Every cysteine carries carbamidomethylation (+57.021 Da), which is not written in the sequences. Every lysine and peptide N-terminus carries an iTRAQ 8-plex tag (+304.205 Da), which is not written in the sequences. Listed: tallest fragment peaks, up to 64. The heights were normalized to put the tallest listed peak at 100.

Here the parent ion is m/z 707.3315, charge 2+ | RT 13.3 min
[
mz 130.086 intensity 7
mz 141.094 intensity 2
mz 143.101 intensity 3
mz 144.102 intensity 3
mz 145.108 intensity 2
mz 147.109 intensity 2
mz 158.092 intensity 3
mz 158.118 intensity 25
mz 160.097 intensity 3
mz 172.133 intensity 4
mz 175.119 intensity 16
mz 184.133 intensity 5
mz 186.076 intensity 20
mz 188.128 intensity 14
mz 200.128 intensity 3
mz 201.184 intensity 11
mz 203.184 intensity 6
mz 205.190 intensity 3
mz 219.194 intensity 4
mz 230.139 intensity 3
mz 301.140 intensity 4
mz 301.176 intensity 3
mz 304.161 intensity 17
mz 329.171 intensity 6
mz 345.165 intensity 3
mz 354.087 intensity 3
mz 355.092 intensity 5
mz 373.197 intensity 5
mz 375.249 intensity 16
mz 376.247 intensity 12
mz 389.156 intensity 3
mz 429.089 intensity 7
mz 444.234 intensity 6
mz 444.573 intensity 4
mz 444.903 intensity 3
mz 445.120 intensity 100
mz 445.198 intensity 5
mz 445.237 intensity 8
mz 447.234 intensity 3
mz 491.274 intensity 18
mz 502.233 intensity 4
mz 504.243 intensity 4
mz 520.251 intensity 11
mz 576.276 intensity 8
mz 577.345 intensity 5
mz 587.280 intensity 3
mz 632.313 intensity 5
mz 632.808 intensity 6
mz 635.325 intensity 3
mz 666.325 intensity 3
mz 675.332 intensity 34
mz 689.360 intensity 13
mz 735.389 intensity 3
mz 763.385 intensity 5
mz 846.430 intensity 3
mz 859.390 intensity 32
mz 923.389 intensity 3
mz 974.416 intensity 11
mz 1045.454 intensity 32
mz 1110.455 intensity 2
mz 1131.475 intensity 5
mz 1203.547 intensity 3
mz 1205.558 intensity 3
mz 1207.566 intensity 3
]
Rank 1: ADGSQM(ox)AEER (90%)
Modified residues: oxidation on M6
Elemental formula: C48[13C]7H92N17[15N]O23S
Monoisotopic mass: 1412.6509 Da
Precursor mass error: -1.7 ppm
Bond coverage: 7 of 9
Protein: N-alpha-acetyltransferase 35, NatC auxiliary subunit (Naa35, Q6DKG0)
Location: 540-549
Observed mass: 1412.648 Da
Ions assigned:
ion	m/z
y1-NH3	158.092
y1	175.119
y2	304.161
b1	376.247
b2	491.274
y4	504.243
y5-CH4SO	587.280
b4	635.325
p-CH4SO(2+)	675.332
a5	735.389
b5	763.385
b6-CH4SO	846.430
y8-CH4SO	859.390
y8	923.389
y9-CH4SO	974.416

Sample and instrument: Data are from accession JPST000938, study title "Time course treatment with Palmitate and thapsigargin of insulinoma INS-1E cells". Sampled organism(s): Rattus rattus. The sample: material: INS-1E insulinoma cells; strain: INS-1E. The protein sample was treated with trypsin for digestion. Acquisition: HCD on LTQ Orbitrap Velos.